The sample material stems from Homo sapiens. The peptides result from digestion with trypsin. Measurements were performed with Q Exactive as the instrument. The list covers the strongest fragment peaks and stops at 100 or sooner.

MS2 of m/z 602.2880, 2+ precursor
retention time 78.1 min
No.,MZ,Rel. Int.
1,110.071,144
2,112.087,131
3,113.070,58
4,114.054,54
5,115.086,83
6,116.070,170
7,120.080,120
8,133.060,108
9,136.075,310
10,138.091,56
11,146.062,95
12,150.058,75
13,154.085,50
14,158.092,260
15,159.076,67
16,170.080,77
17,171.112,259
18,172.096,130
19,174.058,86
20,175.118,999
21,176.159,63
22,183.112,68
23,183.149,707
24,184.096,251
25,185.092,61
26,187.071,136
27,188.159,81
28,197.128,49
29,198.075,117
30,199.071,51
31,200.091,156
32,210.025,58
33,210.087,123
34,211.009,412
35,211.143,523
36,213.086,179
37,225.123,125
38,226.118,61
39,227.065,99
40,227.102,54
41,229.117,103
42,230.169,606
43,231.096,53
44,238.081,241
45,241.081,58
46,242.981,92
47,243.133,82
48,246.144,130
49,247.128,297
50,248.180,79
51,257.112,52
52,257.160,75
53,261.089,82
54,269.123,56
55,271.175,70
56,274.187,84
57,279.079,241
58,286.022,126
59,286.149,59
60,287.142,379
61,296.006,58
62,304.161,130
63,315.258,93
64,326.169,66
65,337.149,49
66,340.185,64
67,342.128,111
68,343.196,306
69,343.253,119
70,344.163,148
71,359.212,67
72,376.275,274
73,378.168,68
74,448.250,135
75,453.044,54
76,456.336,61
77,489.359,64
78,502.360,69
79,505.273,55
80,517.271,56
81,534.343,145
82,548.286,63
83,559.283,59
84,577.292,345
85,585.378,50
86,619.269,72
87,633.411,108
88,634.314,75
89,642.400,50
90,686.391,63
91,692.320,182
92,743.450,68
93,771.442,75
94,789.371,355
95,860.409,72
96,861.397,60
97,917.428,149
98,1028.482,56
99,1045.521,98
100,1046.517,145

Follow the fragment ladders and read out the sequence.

The precursor ion at m/z 602.2880 carries charge 2+, so its neutral mass is 1202.561 Da.

y ladder from the C-terminus, baseline water + proton = 19.018:
y1 175.118: +156.100 = R
y2 274.187: +99.069 = V
y4 448.250: +174.063 = a gap consistent with S + S
y5 577.292: +129.042 = E
y6 692.320: +115.028 = D
y7 789.371: +97.051 = P
y8 860.409: +71.038 = A
y9 917.428: +57.019 = G
How far from the last y ion to MH+? 286.14 = a stretch that the mass alone does not identify

Take a proton (1.007) as the start and read the b series from the N-terminus:
b1 174.058: +173.051 = M with the terminal +42.01
b2 287.142: +113.084 = L/I
b3 344.163: +57.021 = G

Combined: [Acetyl]-MLGAPDE[gap 174.063]VR. These steps give only the mass of each gap. Mass does not tell L from I, so L stands for either.

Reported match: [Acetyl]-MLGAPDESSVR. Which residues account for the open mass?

SS accounts for the 174.063 gap (calc. 174.064).
Calculated mass 1202.560 Da; observed 1202.561 Da.

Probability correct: 0.99
Labelled peaks:
112.087,immonium R-17
146.062,a1
158.092,y1-17
174.058,b1
175.118,y1
226.118,GAP internal
257.160,y2-17
274.187,y2
287.142,b2
342.128,PDE internal
344.163,b3
448.250,y4
559.283,y5-18
577.292,y5
692.320,y6
789.371,y7
860.409,y8
917.428,y9